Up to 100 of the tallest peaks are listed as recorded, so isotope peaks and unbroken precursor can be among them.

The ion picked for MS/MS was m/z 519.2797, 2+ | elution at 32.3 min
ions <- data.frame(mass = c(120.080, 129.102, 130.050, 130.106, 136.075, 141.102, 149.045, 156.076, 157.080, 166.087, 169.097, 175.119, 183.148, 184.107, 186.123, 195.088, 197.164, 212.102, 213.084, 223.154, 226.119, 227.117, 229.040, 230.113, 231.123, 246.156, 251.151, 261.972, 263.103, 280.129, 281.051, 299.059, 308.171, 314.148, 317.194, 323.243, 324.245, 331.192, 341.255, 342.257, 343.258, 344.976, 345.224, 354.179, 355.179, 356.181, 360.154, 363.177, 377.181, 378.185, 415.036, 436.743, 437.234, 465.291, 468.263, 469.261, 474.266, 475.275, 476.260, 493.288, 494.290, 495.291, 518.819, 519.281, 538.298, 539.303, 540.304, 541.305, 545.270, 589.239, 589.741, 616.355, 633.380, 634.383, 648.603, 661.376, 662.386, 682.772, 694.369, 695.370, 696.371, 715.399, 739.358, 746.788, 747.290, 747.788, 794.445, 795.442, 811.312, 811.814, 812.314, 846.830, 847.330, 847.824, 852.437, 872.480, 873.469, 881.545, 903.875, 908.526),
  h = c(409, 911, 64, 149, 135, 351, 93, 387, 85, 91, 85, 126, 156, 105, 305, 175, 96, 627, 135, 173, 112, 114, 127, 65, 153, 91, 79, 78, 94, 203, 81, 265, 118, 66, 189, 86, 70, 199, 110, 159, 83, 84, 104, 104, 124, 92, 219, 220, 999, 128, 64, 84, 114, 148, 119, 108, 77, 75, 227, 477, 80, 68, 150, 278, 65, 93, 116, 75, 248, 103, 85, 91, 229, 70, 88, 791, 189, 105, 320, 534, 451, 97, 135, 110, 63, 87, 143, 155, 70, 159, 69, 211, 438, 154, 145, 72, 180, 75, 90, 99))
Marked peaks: 166.09 [y1]; 280.13 [y2]; 377.18 [y3]; 545.27 [y5]; 739.36 [y7]; 852.44 [y8]; 186.12 [b1]; 493.29 [b4]; 661.38 [b6]; 331.19 [b6(2+)]; 872.48 [b8]; 436.74 [b8(2+)]; 263.10 [y2-NH3]; 360.15 [y3-NH3]; 475.28 [b4-H2O]; 476.26 [b4-NH3]; 465.29 [a4]; 633.38 [a6]; 519.28 [prec(2+)]; 308.17 [internal IGH]; 363.18 [internal GHPA]; 120.08 [immonium F]; 378.19 [y3+i]; 494.29 [b4+i]; 634.38 [a6+i]
Possible sequences:
1. [Carbamidomethyl]-KIGHPAPNF: likely, 75%
2. K[Carbamidomethyl]IGHPAPNF: unlikely, 15%
Too few site-determining ions to place the modification firmly.
Protein match: Peroxiredoxin-1 (PRDX1, Q06830)
Measured neutral mass: 1036.545 Da

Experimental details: The material is from Homo sapiens. Recorded for this sample: material: frontal cortex; clinical group: Alzheimer's disease. Digestion of the proteins employed Lys-N. Data were collected with HCD fragmentation on Orbitrap Eclipse.